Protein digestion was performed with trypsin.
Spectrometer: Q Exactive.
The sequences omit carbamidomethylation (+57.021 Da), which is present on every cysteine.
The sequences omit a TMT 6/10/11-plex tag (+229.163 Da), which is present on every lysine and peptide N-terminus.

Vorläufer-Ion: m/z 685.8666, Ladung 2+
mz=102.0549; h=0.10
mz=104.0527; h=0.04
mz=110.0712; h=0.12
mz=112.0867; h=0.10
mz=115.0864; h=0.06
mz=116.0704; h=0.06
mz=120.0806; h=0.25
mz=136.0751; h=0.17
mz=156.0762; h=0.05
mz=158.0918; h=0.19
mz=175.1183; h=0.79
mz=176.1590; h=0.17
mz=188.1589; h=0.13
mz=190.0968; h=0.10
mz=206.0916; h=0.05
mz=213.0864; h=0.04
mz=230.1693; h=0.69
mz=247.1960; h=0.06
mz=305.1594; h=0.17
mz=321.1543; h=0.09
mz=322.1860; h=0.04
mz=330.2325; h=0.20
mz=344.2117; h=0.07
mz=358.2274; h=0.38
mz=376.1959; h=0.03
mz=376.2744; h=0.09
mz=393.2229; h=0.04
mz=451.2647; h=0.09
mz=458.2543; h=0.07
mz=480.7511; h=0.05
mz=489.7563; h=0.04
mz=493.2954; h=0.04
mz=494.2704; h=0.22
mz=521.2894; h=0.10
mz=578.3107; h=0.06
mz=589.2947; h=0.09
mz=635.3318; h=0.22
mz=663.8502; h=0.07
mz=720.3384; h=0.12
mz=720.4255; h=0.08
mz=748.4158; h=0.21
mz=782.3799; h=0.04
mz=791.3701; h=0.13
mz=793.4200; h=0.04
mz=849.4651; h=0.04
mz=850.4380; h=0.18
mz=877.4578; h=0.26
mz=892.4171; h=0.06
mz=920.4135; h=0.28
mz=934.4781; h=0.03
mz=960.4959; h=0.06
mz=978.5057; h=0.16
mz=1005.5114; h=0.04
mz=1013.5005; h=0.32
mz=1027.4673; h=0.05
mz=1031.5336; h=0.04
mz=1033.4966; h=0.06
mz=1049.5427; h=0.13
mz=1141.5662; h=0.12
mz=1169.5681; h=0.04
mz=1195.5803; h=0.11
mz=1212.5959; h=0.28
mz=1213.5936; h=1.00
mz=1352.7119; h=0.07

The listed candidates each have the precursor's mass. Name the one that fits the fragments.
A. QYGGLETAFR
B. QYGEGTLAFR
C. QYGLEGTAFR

Answer A: QYGGLETAFR.

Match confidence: 99%
Annotated peaks: 102.0549 imm E, 112.0867 imm R-NH3, 120.0806 imm F, 136.0751 imm Y, 158.0918 y1-NH3, 175.1183 y1, 230.1693 intact tag, 305.1594 y2-NH3, 322.1860 y2, 330.2325 a1, 358.2274 b1, 376.1959 y3-NH3, 393.2229 y3, 493.2954 a2, 494.2704 y4, 521.2894 b2, 578.3107 b3, 635.3318 b4, 720.4255 a5, 748.4158 b5, 793.4200 y7, 849.4651 a6, 850.4380 y8, 877.4578 b6, 960.4959 b7-H2O, 978.5057 b7, 1013.5005 y9, 1031.5336 b8-H2O, 1049.5427 b8